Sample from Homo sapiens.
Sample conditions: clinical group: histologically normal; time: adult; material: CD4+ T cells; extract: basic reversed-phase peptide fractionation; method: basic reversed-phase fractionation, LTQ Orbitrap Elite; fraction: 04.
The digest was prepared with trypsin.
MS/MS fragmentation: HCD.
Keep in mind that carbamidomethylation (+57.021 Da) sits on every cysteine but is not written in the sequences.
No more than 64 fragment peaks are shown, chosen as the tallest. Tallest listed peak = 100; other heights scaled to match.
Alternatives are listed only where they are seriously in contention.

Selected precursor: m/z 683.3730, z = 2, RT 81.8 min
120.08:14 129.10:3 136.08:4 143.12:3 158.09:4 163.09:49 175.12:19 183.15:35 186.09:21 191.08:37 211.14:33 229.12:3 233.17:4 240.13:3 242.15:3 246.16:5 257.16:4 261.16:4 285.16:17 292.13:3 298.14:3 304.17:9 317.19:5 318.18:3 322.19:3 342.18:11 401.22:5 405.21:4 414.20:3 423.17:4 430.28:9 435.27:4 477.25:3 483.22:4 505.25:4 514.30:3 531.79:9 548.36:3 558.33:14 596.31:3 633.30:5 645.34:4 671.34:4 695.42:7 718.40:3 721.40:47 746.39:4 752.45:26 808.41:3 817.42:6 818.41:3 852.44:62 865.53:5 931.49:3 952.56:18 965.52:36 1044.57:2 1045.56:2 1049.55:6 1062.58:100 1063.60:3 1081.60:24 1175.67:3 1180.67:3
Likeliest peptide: (+43.01)-FLPLMYQLAAR [0.99]
PTMs: carbamylation on the N-terminus
Elemental formula: C64H100N16O15S
Calculated monoisotopic mass: 1364.7275 Da
Error: +2.9 ppm
Matched intensity: 74%
Bonds covered: 10 of 10
Source protein: Serine-protein kinase ATM (ATM, Q13315)
Location: 2516-2526
Taxon: Homo sapiens
Observed mass: 1364.731 Da
Explained peaks:
* 175.12 = y1 +R
* 246.16 = y2 +A
* 317.19 = y3 +A
* 430.28 = y4 +L
* 558.33 = y5 +Q
* 721.40 = y6 +Y
* 852.44 = y7 +M
* 965.52 = y8 +L
* 1062.58 = y9 +P
* 531.79 = y9²⁺
* 1175.67 = y10 +L
* 191.08 = b1 +(+43.01)-F
* 304.17 = b2 +L
* 401.22 = b3 +P
* 514.30 = b4 +L
* 645.34 = b5 +M
* 808.41 = b6 +Y
* 1049.55 = b8 +QL
* 158.09 = y1-NH3
* 1045.56 = y9-NH3
* 163.09 = a1
* 183.15 = internal LP-CO
* 211.14 = internal LP
* 242.15 = internal QL
* 292.13 = internal YQ
* 342.18 = internal PLM
* 405.21 = internal YQL
* 423.17 = internal MYQ
* 505.25 = internal PLMY
* 633.30 = internal PLMYQ
* 746.39 = internal PLMYQL
* 120.08 = Imm-F
* 136.08 = Imm-Y